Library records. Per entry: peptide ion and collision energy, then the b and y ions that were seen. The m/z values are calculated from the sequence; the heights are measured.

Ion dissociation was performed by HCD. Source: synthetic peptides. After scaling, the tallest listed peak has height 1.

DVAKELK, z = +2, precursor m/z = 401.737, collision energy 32
147.113 ; intensité 0.56 (y1)
215.103 ; intensité 0.38 (b2)
260.197 ; intensité 0.35 (y2)
294.689 ; intensité 0.08 (y5^2)
344.224 ; intensité 0.21 (y6^2)
389.239 ; intensité 0.19 (y3)
517.334 ; intensité 0.25 (y4)
543.277 ; intensité 0.17 (b5)
588.372 ; intensité 1.00 (y5)
687.440 ; intensité 0.12 (y6)

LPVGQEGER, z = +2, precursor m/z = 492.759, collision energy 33
175.119 ; intensité 0.11 (y1)
211.144 ; intensité 0.15 (b2)
310.213 ; intensité 0.03 (b3)
361.183 ; intensité 0.05 (y3)
367.234 ; intensité 0.01 (b4)
387.691 ; intensité 0.02 (y7^2)
436.217 ; intensité 1.00 (y8^2)
490.226 ; intensité 0.05 (y4)
618.284 ; intensité 0.05 (y5)
675.306 ; intensité 0.49 (y6)
774.374 ; intensité 0.30 (y7)
871.427 ; intensité 0.13 (y8)

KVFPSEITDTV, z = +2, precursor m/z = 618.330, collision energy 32
118.086 ; intensité 0.45 (y1)
219.134 ; intensité 0.86 (y2)
228.171 ; intensité 0.11 (b2)
334.161 ; intensité 0.05 (y3)
375.239 ; intensité 0.69 (b3)
435.209 ; intensité 0.04 (y4)
451.753 ; intensité 0.09 (b8^2)
472.292 ; intensité 0.03 (b4)
509.266 ; intensité 0.03 (b9^2)
559.324 ; intensité 0.07 (b5)
559.790 ; intensité 0.03 (b10^2)
688.366 ; intensité 0.92 (b6)
801.451 ; intensité 0.71 (b7)
861.420 ; intensité 0.14 (y8)
902.498 ; intensité 0.28 (b8)
1008.488 ; intensité 0.03 (y9)
1017.525 ; intensité 1.00 (b9)
1118.573 ; intensité 0.18 (b10)

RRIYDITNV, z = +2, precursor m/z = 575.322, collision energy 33
118.086 ; intensité 0.06 (y1)
232.129 ; intensité 0.06 (y2)
295.182 ; intensité 0.05 (b4^2)
333.177 ; intensité 0.05 (y3)
352.696 ; intensité 1.00 (b5^2)
446.261 ; intensité 0.05 (y4)
459.761 ; intensité 0.10 (b7^2)
516.783 ; intensité 0.17 (b8^2)
704.384 ; intensité 0.11 (b5)

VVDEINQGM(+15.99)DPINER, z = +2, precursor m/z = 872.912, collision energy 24
175.119 ; intensité 0.14 (y1)
199.144 ; intensité 0.14 (b2)
304.162 ; intensité 0.16 (y2)
314.171 ; intensité 0.16 (b3)
418.204 ; intensité 0.45 (y3)
443.214 ; intensité 0.60 (b4)
531.289 ; intensité 0.03 (y4)
538.245 ; intensité 0.02 (y9^2)
556.298 ; intensité 0.33 (b5)
595.267 ; intensité 0.12 (y10^2)
628.341 ; intensité 0.78 (y5)
651.809 ; intensité 0.12 (y11^2)
670.341 ; intensité 0.17 (b6)
716.330 ; intensité 0.08 (y12^2)
743.368 ; intensité 0.30 (y6)
773.844 ; intensité 0.19 (y13^2)
798.399 ; intensité 0.26 (b7)
823.378 ; intensité 0.04 (y14^2)
855.421 ; intensité 0.11 (b8)
890.404 ; intensité 0.14 (y7)
947.425 ; intensité 0.95 (y8)
1002.456 ; intensité 0.08 (b9)
1075.484 ; intensité 0.35 (y9)
1117.483 ; intensité 0.20 (b10)
1189.527 ; intensité 1.00 (y10)
1214.536 ; intensité 0.01 (b11)
1302.611 ; intensité 0.19 (y11)
1327.620 ; intensité 0.10 (b12)
1431.653 ; intensité 0.05 (y12)
1441.663 ; intensité 0.03 (b13)
1546.680 ; intensité 0.13 (y13)
1570.705 ; intensité 0.04 (b14)

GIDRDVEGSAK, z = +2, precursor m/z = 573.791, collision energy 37
147.113 ; intensité 1.00 (y1)
171.113 ; intensité 0.11 (b2)
218.150 ; intensité 0.52 (y2)
279.138 ; intensité 0.01 (b5^2)
286.140 ; intensité 0.04 (b3)
305.182 ; intensité 0.16 (y3)
328.672 ; intensité 0.01 (b6^2)
362.203 ; intensité 0.35 (y4)
393.193 ; intensité 0.03 (b7^2)
421.704 ; intensité 0.02 (b8^2)
431.225 ; intensité 0.19 (y8^2)
442.241 ; intensité 0.10 (b4)
465.220 ; intensité 0.01 (b9^2)
488.738 ; intensité 0.02 (y9^2)
491.246 ; intensité 0.10 (y5)
500.738 ; intensité 0.01 (b10^2)
545.280 ; intensité 0.02 (y10^2)
557.268 ; intensité 0.40 (b5)
590.314 ; intensité 0.09 (y6)
656.336 ; intensité 0.22 (b6)
705.341 ; intensité 0.07 (y7)
785.379 ; intensité 0.48 (b7)
842.400 ; intensité 0.39 (b8)
861.442 ; intensité 0.02 (y8)
929.432 ; intensité 0.47 (b9)
976.469 ; intensité 0.05 (y9)
1000.469 ; intensité 0.26 (b10)